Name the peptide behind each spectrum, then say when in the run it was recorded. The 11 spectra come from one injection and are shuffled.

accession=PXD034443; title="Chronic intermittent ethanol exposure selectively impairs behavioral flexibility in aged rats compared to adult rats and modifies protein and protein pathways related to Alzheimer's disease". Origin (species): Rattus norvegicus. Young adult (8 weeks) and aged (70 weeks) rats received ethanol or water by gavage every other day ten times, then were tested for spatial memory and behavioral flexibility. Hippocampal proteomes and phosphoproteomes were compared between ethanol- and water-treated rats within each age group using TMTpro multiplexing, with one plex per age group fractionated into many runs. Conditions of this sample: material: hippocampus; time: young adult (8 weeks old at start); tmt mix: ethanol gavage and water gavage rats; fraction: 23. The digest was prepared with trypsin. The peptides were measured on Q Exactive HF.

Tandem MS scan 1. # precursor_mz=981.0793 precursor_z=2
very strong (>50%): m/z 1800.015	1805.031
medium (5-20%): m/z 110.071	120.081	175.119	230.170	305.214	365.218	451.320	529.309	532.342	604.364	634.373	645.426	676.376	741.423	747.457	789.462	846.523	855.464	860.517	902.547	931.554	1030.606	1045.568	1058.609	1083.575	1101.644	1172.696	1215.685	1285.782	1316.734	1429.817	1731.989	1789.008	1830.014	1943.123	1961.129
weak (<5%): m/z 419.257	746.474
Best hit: [+304.2071]-GGLLTNAQLLFGPTVR (confidence 0.99)
Interpreted peaks: 120.081 = immonium F, 175.119 = y1, 305.214 = whole tag, 419.257 = b2, 529.309 = y5, 532.342 = b3, 645.426 = b4, 676.376 = y6, 746.474 = b5, 789.462 = y7, 860.517 = b6, 902.547 = y8, 931.554 = b7, 1030.606 = y9, 1101.644 = y10, 1172.696 = b9, 1215.685 = y11, 1285.782 = b10, 1316.734 = y12, 1429.817 = y13
Recorded at 92.8 min

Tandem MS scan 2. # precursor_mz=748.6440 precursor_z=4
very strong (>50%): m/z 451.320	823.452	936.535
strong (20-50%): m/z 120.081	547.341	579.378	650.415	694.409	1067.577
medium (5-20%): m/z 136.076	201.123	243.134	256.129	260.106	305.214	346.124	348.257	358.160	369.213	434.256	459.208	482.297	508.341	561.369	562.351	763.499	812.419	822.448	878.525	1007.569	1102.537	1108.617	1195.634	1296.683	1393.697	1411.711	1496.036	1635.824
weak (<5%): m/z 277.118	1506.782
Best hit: [+304.2071]-EIFELMQTDLEMVTEDLAQK[+304.2071] (confidence 0.99)
Interpreted peaks: 120.081 = immonium F, 201.123 = VT internal, 243.134 = EL internal, 260.106 = MQ internal, 277.118 = FE internal, 305.214 = whole tag, 346.124 = TED internal, 358.160 = DLE internal, 434.256 = b1, 451.320 = y1, 459.208 = TDLE internal, 547.341 = b2, 561.369 = y2-H2O, 562.351 = y2-NH3, 579.378 = y2, 650.415 = y3, 694.409 = b3, 763.499 = y4, 823.452 = b4, 878.525 = y5, 936.535 = b5, 1007.569 = y6, 1067.577 = b6, 1108.617 = y7, 1195.634 = b7, 1296.683 = b8, 1393.697 = b9-H2O, 1411.711 = b9, 1506.782 = b10-H2O, 1635.824 = b11-H2O
Recorded at 107.2 min

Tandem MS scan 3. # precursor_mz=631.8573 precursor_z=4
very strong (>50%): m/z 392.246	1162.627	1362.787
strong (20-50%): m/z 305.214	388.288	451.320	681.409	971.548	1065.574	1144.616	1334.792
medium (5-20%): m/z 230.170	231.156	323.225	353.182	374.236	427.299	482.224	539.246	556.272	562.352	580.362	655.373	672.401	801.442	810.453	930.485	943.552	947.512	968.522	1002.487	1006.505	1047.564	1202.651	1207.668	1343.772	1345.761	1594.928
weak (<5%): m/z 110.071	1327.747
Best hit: [+304.2071]-SPPSQEK[+304.2071]PPGTETEK[+304.2071] (confidence 0.99)
Interpreted peaks: 305.214 = whole tag, 353.182 = PPGT internal, 392.246 = b1, 451.320 = y1, 482.224 = PPGTE internal, 539.246 = PPSQE internal, 562.352 = y2-H2O, 580.362 = y2, 655.373 = b4-H2O, 681.409 = y3, 801.442 = b5, 810.453 = y4, 930.485 = b6, 968.522 = y6, 971.548 = PPSQEK[+304.2071] internal, 1047.564 = y7-H2O, 1065.574 = y7, 1144.616 = y8-H2O, 1162.627 = y8, 1334.792 = a7, 1345.761 = b7-NH3, 1362.787 = b7, 1594.928 = y9
Recorded at 35.5 min

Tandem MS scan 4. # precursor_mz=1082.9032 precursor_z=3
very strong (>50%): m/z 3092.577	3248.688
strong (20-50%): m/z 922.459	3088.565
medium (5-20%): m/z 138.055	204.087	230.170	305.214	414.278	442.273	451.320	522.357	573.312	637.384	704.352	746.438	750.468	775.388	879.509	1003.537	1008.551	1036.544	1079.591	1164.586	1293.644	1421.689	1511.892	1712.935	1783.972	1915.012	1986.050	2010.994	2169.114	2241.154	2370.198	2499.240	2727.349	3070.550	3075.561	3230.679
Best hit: [+304.2071]-HMMAFIEQEANEK[+304.2071]AEEIDAK[+304.2071] (confidence 0.99)
Interpreted peaks: 305.214 = whole tag, 414.278 = a1, 442.273 = b1, 451.320 = y1, 522.357 = y2, 573.312 = b2, 637.384 = y3, 704.352 = b3, 750.468 = y4, 775.388 = b4, 879.509 = y5, 922.459 = b5, 1008.551 = y6, 1079.591 = y7, 1164.586 = b7, 1421.689 = b9, 1511.892 = y8
Recorded at 80.3 min

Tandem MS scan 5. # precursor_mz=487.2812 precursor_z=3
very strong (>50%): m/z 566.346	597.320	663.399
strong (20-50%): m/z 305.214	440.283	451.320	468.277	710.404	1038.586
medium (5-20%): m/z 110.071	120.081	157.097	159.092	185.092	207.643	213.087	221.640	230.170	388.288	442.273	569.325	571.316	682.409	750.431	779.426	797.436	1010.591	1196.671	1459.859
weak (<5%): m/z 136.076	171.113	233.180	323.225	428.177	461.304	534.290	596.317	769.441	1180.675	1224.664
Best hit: [+304.2071]-YEISPDK[+304.2071] (confidence 0.99)
Interpreted peaks: 136.076 = immonium Y, 157.097 = SP-CO internal, 185.092 = SP internal, 213.087 = PD internal, 305.214 = whole tag, 440.283 = a1, 451.320 = y1, 468.277 = b1, 566.346 = y2, 569.325 = a2, 597.320 = b2, 663.399 = y3, 682.409 = a3, 710.404 = b3, 750.431 = y4, 769.441 = a4, 779.426 = b4-H2O, 797.436 = b4
Recorded at 49.1 min

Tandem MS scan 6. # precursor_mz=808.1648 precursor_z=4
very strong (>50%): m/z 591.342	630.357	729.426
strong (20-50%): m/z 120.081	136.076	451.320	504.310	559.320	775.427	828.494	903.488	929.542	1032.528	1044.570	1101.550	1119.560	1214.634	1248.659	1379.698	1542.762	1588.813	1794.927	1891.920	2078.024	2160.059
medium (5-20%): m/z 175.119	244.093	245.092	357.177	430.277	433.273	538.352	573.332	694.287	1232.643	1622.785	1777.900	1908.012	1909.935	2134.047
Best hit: [+304.2071]-QASPSQESIDQLVYMGFDTVVAEAALR (confidence 0.99)
Interpreted peaks: 120.081 = immonium F, 136.076 = immonium Y, 175.119 = y1, 244.093 = DQ internal, 357.177 = IDQ internal, 430.277 = y4, 433.273 = b1, 504.310 = b2, 559.320 = y5, 573.332 = b3-H2O, 591.342 = b3, 630.357 = y6, 729.426 = y7, 775.427 = b5, 828.494 = y8, 903.488 = b6, 929.542 = y9, 1032.528 = b7, 1044.570 = y10, 1101.550 = b8-H2O, 1119.560 = b8, 1214.634 = b9-H2O, 1232.643 = b9, 1248.659 = y12, 1379.698 = y13, 1542.762 = y14, 1588.813 = b12
Recorded at 106.0 min

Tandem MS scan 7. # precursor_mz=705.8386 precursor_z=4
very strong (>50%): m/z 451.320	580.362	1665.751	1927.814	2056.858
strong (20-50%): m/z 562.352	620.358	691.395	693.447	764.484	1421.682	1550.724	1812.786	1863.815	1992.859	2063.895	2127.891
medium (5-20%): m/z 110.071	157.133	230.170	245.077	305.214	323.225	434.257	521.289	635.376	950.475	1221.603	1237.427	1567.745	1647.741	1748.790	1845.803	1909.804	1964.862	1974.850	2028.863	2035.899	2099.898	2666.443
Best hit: [+304.2071]-ESVASGDDRAEEDM[+15.9949]DEALEK[+304.2071] (confidence 0.99)
Interpreted peaks: 245.077 = ED internal, 305.214 = whole tag, 434.257 = b1, 451.320 = y1, 521.289 = b2, 562.352 = y2-H2O, 580.362 = y2, 620.358 = b3, 691.395 = b4, 693.447 = y3, 764.484 = y4, 950.475 = b7, 1221.603 = b9, 1421.682 = b11, 1550.724 = b12, 1647.741 = b13-H2O, 1665.751 = b13, 1748.790 = b14-CH4SO, 1812.786 = b14, 1863.815 = b15-CH4SO, 1909.804 = b15-H2O, 1927.814 = b15, 1992.859 = b16-CH4SO, 2028.863 = a16, 2056.858 = b16, 2063.895 = b17-CH4SO, 2099.898 = a17, 2127.891 = b17
Recorded at 42.7 min

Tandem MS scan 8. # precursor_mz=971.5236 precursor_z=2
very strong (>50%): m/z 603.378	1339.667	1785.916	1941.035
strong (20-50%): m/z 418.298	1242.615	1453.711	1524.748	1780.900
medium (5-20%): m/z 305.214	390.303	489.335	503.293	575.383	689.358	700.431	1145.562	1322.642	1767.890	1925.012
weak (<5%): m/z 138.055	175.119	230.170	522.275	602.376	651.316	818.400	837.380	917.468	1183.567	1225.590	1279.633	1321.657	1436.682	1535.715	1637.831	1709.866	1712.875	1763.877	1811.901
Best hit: [+304.2071]-LANPPPMVEGEGLASR (confidence 0.99)
Interpreted peaks: 175.119 = y1, 305.214 = whole tag, 390.303 = a1, 418.298 = b1, 489.335 = b2, 503.293 = y5, 522.275 = PPPMV internal, 575.383 = a3, 603.378 = b3, 651.316 = PPPMVE internal, 689.358 = y7, 700.431 = b4, 818.400 = y8, 917.468 = y9, 1145.562 = y11, 1225.590 = y12-NH3, 1242.615 = y12, 1321.657 = y13-H2O, 1322.642 = y13-NH3, 1339.667 = y13, 1436.682 = y14-NH3, 1453.711 = y14, 1524.748 = y15
Recorded at 66.5 min

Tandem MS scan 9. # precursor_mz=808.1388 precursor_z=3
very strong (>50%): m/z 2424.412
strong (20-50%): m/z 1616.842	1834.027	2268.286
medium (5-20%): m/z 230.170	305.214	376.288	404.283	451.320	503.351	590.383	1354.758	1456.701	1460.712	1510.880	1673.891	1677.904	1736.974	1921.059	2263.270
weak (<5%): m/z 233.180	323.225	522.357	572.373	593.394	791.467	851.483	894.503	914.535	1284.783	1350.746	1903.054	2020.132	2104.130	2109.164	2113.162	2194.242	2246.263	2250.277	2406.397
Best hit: [+304.2071]-VVSPPEPEK[+304.2071]EEAAK[+304.2071] (confidence 0.99)
Interpreted peaks: 305.214 = whole tag, 376.288 = a1, 404.283 = b1, 451.320 = y1, 503.351 = b2, 522.357 = y2, 572.373 = b3-H2O, 590.383 = b3, 593.394 = y3, 851.483 = y5
Recorded at 48.4 min

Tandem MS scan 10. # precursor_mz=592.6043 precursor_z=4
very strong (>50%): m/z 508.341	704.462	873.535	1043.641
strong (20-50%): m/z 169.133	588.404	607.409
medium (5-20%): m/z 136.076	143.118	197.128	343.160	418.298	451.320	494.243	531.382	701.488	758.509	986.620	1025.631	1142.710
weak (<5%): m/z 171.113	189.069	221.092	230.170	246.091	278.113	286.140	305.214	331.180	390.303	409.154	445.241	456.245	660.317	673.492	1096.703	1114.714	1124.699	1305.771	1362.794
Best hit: [+304.2071]-ILGLGDLGVYGMGIPVGK[+304.2071] (confidence 0.99)
Interpreted peaks: 136.076 = immonium Y, 143.118 = LG-CO internal, 169.133 = PV-CO internal, 171.113 = LG internal, 189.069 = GM internal, 197.128 = PV internal, 221.092 = YG internal, 246.091 = GMG internal, 286.140 = LGD internal, 305.214 = whole tag, 343.160 = GLGD internal, 390.303 = a1, 409.154 = YGMG internal, 418.298 = b1, 451.320 = y1, 508.341 = y2, 531.382 = b2, 588.404 = b3, 607.409 = y3, 673.492 = a4, 701.488 = b4, 704.462 = y4, 758.509 = b5, 873.535 = b6, 986.620 = b7, 1025.631 = b8-H2O, 1043.641 = b8, 1114.714 = a9, 1124.699 = b9-H2O, 1142.710 = b9, 1305.771 = b10, 1362.794 = b11
Recorded at 102.2 min

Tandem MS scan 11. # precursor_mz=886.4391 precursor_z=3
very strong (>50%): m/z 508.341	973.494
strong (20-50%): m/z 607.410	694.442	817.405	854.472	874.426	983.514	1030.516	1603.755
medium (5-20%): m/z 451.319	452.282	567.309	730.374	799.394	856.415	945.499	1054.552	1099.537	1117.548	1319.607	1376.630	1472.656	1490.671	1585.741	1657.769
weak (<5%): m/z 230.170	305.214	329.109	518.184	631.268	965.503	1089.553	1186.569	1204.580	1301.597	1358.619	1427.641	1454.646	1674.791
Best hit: [+304.2071]-FDYSGVGSSDGNLAEC[+57.0215]SVGK[+304.2071] (confidence 0.99)
Interpreted peaks: 305.214 = whole tag, 451.319 = y1, 452.282 = b1, 508.341 = y2, 567.309 = b2, 607.410 = y3, 694.442 = y4, 730.374 = b3, 799.394 = b4-H2O, 817.405 = b4, 854.472 = y5, 856.415 = b5-H2O, 874.426 = b5, 945.499 = a6, 965.503 = y6-H2O, 973.494 = b6, 983.514 = y6, 1030.516 = b7, 1054.552 = y7, 1089.553 = a8, 1099.537 = b8-H2O, 1117.548 = b8, 1186.569 = b9-H2O, 1204.580 = b9, 1301.597 = b10-H2O, 1319.607 = b10, 1358.619 = b11-H2O, 1376.630 = b11, 1472.656 = b12-H2O, 1490.671 = b12, 1585.741 = b13-H2O, 1603.755 = b13, 1657.769 = b14-NH3, 1674.791 = b14
Recorded at 70.6 min